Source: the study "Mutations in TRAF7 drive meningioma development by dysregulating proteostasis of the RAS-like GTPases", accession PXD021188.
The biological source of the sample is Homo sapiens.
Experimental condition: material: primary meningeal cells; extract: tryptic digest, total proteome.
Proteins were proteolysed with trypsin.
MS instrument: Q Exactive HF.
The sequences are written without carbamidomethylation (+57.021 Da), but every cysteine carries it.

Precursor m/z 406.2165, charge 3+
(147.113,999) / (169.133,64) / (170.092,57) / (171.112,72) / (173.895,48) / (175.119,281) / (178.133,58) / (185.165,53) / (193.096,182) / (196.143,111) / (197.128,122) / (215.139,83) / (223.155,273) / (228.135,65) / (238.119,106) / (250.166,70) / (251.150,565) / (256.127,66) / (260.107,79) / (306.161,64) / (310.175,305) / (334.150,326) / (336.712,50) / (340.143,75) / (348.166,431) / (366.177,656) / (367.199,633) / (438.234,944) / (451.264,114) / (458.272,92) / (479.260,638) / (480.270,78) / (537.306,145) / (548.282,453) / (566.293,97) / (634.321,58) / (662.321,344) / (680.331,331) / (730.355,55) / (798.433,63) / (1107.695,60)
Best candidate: HLDLSNVAGYK (confidence 99%)
Mods: none
Formula: C54H85N15O17
Calculated mass: 1215.6248 Da
Matched intensity: 76%
Bonds covered: 9 of 10
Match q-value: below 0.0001
From protein: Protein kinase C and casein kinase substrate in neurons protein 2 (PACSIN2, Q9UNF0)
Organism: Homo sapiens
Observed mass: 1215.628 Da
What each peak is:
m/z 147.11: y1
m/z 438.23: y4
m/z 366.18: b3
m/z 479.26: b4
m/z 367.20: y3
m/z 251.15: b2
m/z 548.28: b5-H2O
m/z 348.17: b3-H2O
m/z 662.32: b6-H2O
m/z 680.33: b6
m/z 310.18: y2
m/z 223.16: a2
m/z 537.31: y5
m/z 451.26: a4
m/z 566.29: b5
m/z 171.11: int VA
m/z 228.14: int VAG
m/z 634.32: y6-NH3